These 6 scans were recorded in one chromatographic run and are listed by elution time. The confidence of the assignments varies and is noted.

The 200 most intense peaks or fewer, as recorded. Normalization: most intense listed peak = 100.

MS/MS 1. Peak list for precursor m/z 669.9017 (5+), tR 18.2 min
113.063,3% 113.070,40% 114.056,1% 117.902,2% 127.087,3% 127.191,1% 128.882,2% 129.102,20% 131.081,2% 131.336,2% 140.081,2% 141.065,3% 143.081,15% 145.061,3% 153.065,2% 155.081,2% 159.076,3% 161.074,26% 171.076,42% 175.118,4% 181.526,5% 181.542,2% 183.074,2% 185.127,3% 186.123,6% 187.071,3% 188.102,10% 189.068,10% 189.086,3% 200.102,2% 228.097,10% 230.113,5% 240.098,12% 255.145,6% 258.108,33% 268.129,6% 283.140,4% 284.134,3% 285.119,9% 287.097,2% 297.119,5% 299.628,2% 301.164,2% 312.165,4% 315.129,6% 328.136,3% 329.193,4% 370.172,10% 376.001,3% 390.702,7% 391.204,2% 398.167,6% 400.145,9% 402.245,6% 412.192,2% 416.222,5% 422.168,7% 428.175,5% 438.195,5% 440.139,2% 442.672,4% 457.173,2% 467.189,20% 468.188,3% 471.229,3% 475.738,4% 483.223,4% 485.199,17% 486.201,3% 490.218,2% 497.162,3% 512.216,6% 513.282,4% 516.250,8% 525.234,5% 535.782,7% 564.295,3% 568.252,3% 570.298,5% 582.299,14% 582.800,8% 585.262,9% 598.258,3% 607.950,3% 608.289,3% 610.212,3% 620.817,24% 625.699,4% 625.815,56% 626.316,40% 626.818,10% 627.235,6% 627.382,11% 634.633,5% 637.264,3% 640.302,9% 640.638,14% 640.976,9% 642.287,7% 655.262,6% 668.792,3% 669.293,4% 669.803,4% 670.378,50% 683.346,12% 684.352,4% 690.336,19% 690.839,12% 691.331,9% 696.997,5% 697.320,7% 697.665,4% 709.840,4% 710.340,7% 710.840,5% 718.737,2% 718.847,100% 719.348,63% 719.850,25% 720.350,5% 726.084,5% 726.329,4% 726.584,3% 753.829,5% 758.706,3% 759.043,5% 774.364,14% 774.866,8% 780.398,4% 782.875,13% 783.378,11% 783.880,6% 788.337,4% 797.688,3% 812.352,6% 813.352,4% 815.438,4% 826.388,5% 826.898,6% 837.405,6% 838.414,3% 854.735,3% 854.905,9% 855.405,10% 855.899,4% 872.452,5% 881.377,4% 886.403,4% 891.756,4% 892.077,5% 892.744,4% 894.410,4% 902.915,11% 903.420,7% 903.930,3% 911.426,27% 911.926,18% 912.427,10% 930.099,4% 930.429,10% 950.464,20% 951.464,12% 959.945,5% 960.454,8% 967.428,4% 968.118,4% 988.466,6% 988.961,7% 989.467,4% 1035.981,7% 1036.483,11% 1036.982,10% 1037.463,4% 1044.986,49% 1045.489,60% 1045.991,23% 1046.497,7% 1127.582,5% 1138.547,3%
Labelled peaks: 175.118 -> y1 | 329.193 -> y3 | 416.222 -> y4 | 513.282 -> y5 | 570.298 -> y6 | 683.346 -> y7 | 780.398 -> y8 | 390.702 -> y8++ | 837.405 -> y9 | 950.464 -> y10 | 475.738 -> y10++ | 582.299 -> y12++ | 625.815 -> y13++ | 690.336 -> y14++ | 718.847 -> y15++ | 782.875 -> y16++ | 826.388 -> y17++ | 854.905 -> y18++ | 911.426 -> y19++ | 607.950 -> y19+++ | 959.945 -> y20++ | 640.302 -> y20+++ | 988.466 -> y21++ | 1044.986 -> y22++ | 696.997 -> y22+++ | 758.706 -> y24+++ | 891.756 -> y28+++ | 967.428 -> y31+++ | 189.068 -> b2 | 255.145 -> y2-NH3 | 312.165 -> y3-NH3 | 200.102 -> y4-NH3++ | 709.840 -> y15-H2O++ | 710.340 -> y15-NH3++ | 774.364 -> y16-NH3++ | 902.915 -> y19-NH3++ | 1035.981 -> y22-H2O++ | 1036.483 -> y22-NH3++ | 753.829 -> b17-H2O++ | 161.074 -> a2 | 127.087 -> internal GP-CO | 143.081 -> internal P[+15.9949]G-CO | 145.061 -> internal GS | 155.081 -> internal GP | 159.076 -> internal GE-CO | 171.076 -> internal P[+15.9949]G | 186.123 -> internal GK | 187.071 -> internal GE | 228.097 -> internal P[+15.9949]GG | 240.098 -> internal P[+15.9949]GS-H2O | 258.108 -> internal P[+15.9949]GS | 268.129 -> internal P[+15.9949]GP | 285.119 -> internal P[+15.9949]GN | 287.097 -> internal GND | 297.119 -> internal QGE-H2O | 315.129 -> internal QGE | 398.167 -> internal P[+15.9949]GGP[+15.9949]G | 400.145 -> internal P[+15.9949]GND | 428.175 -> internal P[+15.9949]GSP[+15.9949]G | 438.195 -> internal P[+15.9949]GPP[+15.9949]G | 483.223 -> internal PP[+15.9949]GSQ | 485.199 -> internal P[+15.9949]GSP[+15.9949]GG | 585.262 -> internal P[+15.9949]GNDGK | 391.204 -> y8++ M+1 | 486.201 -> internal P[+15.9949]GSP[+15.9949]GG M+1 | 582.800 -> y12++ M+1 | 608.289 -> y19+++ M+1 | 626.316 -> y13++ M+1 | 626.818 -> y13++ M+2 | 640.638 -> y20+++ M+1 | 640.976 -> y20+++ M+2 | 684.352 -> y7 M+1 | 690.839 -> y14++ M+1 | 710.840 -> y15-NH3++ M+1 | 719.348 -> y15++ M+1 | 719.850 -> y15++ M+2 | 720.350 -> y15++ M+3 | 759.043 -> y24+++ M+1 | 774.866 -> y16-NH3++ M+1 | 783.378 -> y16++ M+1 | 783.880 -> y16++ M+2 | 838.414 -> y9 M+1 | 855.405 -> y18++ M+1 | 855.899 -> y18++ M+2 | 903.420 -> y19-NH3++ M+1 | 911.926 -> y19++ M+1 | 912.427 -> y19++ M+2 | 951.464 -> y10 M+1 | 960.454 -> y20++ M+1 | 988.961 -> y21++ M+1 | 989.467 -> y21++ M+2 | 1036.982 -> y22-NH3++ M+1 | 1045.489 -> y22++ M+1 | 1045.991 -> y22++ M+2 | 1046.497 -> y22++ M+3
Shortlist: {"GMP[+15.9949]GSP[+15.9949]GGP[+15.9949]GNDGKP[+15.9949]GPP[+15.9949]GSQGESGRP[+15.9949]GPP[+15.9949]GPSGPR": 0.70}

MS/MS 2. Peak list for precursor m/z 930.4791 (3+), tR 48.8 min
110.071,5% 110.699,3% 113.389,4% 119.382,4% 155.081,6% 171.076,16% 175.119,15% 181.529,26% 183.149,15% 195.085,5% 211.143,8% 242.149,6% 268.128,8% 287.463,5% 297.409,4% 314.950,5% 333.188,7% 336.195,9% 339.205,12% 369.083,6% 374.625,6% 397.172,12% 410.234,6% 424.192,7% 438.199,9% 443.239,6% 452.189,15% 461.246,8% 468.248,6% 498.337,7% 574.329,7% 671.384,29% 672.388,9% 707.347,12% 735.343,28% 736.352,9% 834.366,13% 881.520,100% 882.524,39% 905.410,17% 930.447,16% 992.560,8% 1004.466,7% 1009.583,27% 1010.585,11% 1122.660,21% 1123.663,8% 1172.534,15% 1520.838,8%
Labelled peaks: 175.119 -> y1 | 333.188 -> y3 | 461.246 -> y4 | 574.329 -> y5 | 671.384 -> y6 | 336.195 -> y6++ | 881.520 -> y8 | 1009.583 -> y9 | 1122.660 -> y10 | 1520.838 -> y14 | 452.189 -> b5 | 735.343 -> b8 | 905.410 -> b10 | 1172.534 -> b13 | 443.239 -> y4-H2O | 992.560 -> y9-NH3 | 424.192 -> a5 | 707.347 -> a8 | 155.081 -> internal GP | 171.076 -> internal P[+15.9949]G | 183.149 -> internal PL-CO | 211.143 -> internal PL | 242.149 -> internal IQ | 268.128 -> internal P[+15.9949]GP | 339.205 -> internal IQP | 397.172 -> internal PP[+15.9949]GE | 438.199 -> internal P[+15.9949]GPP[+15.9949]G | 110.071 -> H immonium | 672.388 -> y6 M+1 | 736.352 -> b8 M+1 | 882.524 -> y8 M+1 | 1010.585 -> y9 M+1 | 1123.663 -> y10 M+1
Shortlist: {"GEAGHP[+15.9949]GLP[+15.9949]GPP[+15.9949]GPP[+15.9949]GEVIQPLPIQASR": 0.35}

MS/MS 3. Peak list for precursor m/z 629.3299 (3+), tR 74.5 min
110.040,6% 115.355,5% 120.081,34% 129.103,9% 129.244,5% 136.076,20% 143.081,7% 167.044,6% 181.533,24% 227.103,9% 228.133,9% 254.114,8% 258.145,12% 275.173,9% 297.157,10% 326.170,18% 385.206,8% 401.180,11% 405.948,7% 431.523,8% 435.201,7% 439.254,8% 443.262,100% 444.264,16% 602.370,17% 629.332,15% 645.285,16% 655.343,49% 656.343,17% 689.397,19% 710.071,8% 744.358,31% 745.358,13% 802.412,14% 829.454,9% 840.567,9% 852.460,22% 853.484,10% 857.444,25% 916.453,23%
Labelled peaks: 275.173 -> y2 | 443.262 -> y4 | 655.343 -> y6 | 802.412 -> y7 | 916.453 -> y8 | 645.285 -> b5 | 744.358 -> b6 | 857.444 -> b7 | 129.103 -> y1-H2O | 258.145 -> y2-NH3 | 254.114 -> b2-H2O | 401.180 -> b3-H2O | 629.332 -> parent+++ | 227.103 -> internal PE | 228.133 -> internal IN | 297.157 -> internal PAQ | 326.170 -> internal PEV | 439.254 -> internal PEVI | 120.081 -> F immonium | 444.264 -> y4 M+1 | 656.343 -> y6 M+1 | 745.358 -> b6 M+1
Shortlist: {"[+27.9949]-DKFPEVIINFPDPAQK": 0.80}

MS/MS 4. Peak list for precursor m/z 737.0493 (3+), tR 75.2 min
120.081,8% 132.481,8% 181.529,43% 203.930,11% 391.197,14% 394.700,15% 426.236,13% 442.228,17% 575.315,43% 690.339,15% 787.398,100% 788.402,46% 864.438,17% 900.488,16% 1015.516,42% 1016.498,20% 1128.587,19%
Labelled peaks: 391.197 -> y3 | 575.315 -> y5 | 690.339 -> y6 | 787.398 -> y7 | 900.488 -> y8 | 1015.516 -> y9 | 1128.587 -> y10 | 442.228 -> b4 | 426.236 -> internal PSLQ | 788.402 -> y7 M+1
Shortlist: {"VDLNVDPSLQIDIPDALSER": 0.90}
Molecular formula: C95H157N25O35; Explained intensity: 72%; Residues the ladder does not order: V1-N4, V5-Q10, A16-L17, S18-R20

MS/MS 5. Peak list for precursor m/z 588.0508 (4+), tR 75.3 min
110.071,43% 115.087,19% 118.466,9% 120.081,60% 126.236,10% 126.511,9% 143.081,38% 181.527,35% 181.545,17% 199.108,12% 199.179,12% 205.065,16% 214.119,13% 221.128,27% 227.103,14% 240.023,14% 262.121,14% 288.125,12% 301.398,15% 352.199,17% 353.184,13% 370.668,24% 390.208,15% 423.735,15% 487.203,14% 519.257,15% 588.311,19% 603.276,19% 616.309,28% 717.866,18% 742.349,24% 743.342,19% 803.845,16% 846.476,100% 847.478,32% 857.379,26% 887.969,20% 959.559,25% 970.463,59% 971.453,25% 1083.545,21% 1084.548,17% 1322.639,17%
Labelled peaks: 390.208 -> y3 | 519.257 -> y4 | 616.309 -> y5 | 742.349 -> y7 | 857.379 -> y8 | 970.463 -> y9 | 1083.545 -> y10 | 717.866 -> y13++ | 143.081 -> b2 | 214.119 -> b3 | 115.087 -> a2 | 199.108 -> internal PE-CO | 227.103 -> internal PE | 262.121 -> internal FN | 352.199 -> internal ITH | 110.071 -> H immonium | 120.081 -> F immonium | 1084.548 -> y10 M+1
Shortlist: {"AAATFNPELITHILDGS[-18.0106]PENTR": 0.35}

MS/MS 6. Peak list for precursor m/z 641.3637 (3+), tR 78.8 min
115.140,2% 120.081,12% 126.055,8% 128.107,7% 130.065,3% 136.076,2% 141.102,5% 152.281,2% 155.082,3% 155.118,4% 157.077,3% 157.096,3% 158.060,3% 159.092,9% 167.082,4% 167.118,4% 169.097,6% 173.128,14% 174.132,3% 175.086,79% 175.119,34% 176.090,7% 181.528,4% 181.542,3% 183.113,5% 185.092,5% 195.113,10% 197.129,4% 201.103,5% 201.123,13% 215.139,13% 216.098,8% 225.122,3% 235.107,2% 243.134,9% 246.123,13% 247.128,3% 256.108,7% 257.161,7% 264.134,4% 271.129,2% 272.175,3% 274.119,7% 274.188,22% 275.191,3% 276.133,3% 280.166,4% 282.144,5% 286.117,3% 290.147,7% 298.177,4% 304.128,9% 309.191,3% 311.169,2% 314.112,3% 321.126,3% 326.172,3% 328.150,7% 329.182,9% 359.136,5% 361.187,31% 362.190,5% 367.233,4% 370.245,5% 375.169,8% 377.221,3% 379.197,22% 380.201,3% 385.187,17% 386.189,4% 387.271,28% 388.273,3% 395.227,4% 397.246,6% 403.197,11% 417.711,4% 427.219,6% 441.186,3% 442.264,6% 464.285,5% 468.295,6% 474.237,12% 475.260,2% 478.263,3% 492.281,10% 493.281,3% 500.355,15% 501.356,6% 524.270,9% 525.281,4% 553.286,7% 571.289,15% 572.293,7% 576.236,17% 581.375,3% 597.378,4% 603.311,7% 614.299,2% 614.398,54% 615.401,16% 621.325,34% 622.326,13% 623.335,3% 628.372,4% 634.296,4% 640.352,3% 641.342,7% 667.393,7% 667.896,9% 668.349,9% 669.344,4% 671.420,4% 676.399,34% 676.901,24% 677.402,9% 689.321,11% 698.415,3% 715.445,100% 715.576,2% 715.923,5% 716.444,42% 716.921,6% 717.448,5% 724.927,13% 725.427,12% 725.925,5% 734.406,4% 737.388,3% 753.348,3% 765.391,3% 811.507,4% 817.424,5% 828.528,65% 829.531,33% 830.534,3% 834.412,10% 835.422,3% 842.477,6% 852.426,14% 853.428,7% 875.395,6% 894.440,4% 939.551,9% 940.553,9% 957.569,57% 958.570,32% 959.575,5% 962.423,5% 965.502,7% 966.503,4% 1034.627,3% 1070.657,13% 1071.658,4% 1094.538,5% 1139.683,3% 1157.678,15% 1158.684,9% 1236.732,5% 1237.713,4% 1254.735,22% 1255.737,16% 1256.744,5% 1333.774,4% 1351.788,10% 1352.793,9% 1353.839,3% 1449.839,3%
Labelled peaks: 175.119 -> y1 | 274.188 -> y2 | 387.271 -> y3 | 500.355 -> y4 | 614.398 -> y5 | 715.445 -> y6 | 828.528 -> y7 | 957.569 -> y8 | 1070.657 -> y9 | 1157.678 -> y10 | 1254.735 -> y11 | 1351.788 -> y12 | 676.399 -> y12++ | 724.927 -> y13++ | 201.123 -> b2 | 403.197 -> b3 | 474.237 -> b4 | 571.289 -> b5 | 765.391 -> b7 | 852.426 -> b8 | 965.502 -> b9 | 1094.538 -> b10 | 257.161 -> y2-NH3 | 370.245 -> y3-NH3 | 597.378 -> y5-NH3 | 698.415 -> y6-NH3 | 811.507 -> y7-NH3 | 939.551 -> y8-H2O | 1139.683 -> y10-H2O | 1236.732 -> y11-H2O | 1237.713 -> y11-NH3 | 1333.774 -> y12-H2O | 667.393 -> y12-H2O++ | 715.923 -> y13-H2O++ | 183.113 -> b2-H2O | 385.187 -> b3-H2O | 834.412 -> b8-H2O | 173.128 -> a2 | 141.102 -> internal AP-CO | 157.096 -> internal PS-CO | 167.082 -> internal PS-H2O | 167.118 -> internal PP-CO | 169.097 -> internal AP | 185.092 -> internal PS | 195.113 -> internal PP | 197.129 -> internal LT-H2O | 215.139 -> internal LT | 216.098 -> internal TN | 225.122 -> internal IE-H2O | 243.134 -> internal IE | 246.123 -> internal W[+15.9949]A-CO | 264.134 -> internal PPS-H2O | 274.119 -> internal W[+15.9949]A | 276.133 -> internal TW[+15.9949]-CO | 280.166 -> internal PSI-H2O | 282.144 -> internal PPS | 286.117 -> internal TW[+15.9949]-H2O | 298.177 -> internal PSI | 304.128 -> internal TW[+15.9949] | 311.169 -> internal LTN-H2O | 329.182 -> internal LTN | 375.169 -> internal TW[+15.9949]A | 379.197 -> internal PPPS | 395.227 -> internal PPSI | 427.219 -> internal PSIE | 442.264 -> internal LTNL | 492.281 -> internal PPPSI | 524.270 -> internal PPSIE | 621.325 -> internal PPPSIE | 159.092 -> W immonium | 174.132 -> a2 M+1 | 247.128 -> internal W[+15.9949]A-CO M+1 | 275.191 -> y2 M+1 | 380.201 -> internal PPPS M+1 | 386.189 -> b3-H2O M+1 | 388.273 -> y3 M+1 | 493.281 -> internal PPPSI M+1 | 501.356 -> y4 M+1 | 572.293 -> b5 M+1 | 615.401 -> y5 M+1 | 622.326 -> internal PPPSIE M+1 | 623.335 -> internal PPPSIE M+2 | 667.896 -> y12-H2O++ M+1 | 676.901 -> y12++ M+1 | 677.402 -> y12++ M+2 | 716.444 -> y6 M+1 | 717.448 -> y6 M+2 | 725.427 -> y13++ M+1 | 725.925 -> y13++ M+2 | 829.531 -> y7 M+1 | 830.534 -> y7 M+2 | 835.422 -> b8-H2O M+1 | 853.428 -> b8 M+1 | 940.553 -> y8-H2O M+1 | 958.570 -> y8 M+1 | 959.575 -> y8 M+2 | 966.503 -> b9 M+1 | 1071.658 -> y9 M+1 | 1158.684 -> y10 M+1 | 1255.737 -> y11 M+1 | 1256.744 -> y11 M+2 | 1352.793 -> y12 M+1
Shortlist: {"VTW[+15.9949]APPPSIELTNLLVR": 0.90}
Molecular formula: C89H144N22O25; Explained intensity: 75%; Residues the ladder does not order: V1-T2

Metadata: Taxonomy: Mus musculus. The sample: material: liver extracellular matrix scaffold; genotype: wild type (Mfap2+/+ littermate); treatment: carbon tetrachloride (CCl4) injection; time: 8 weeks of CCl4; extract: decellularized insoluble matrix, in-solution digest. Proteolysis: trypsin. Instrument: LTQ Orbitrap Elite; fragmentation: HCD.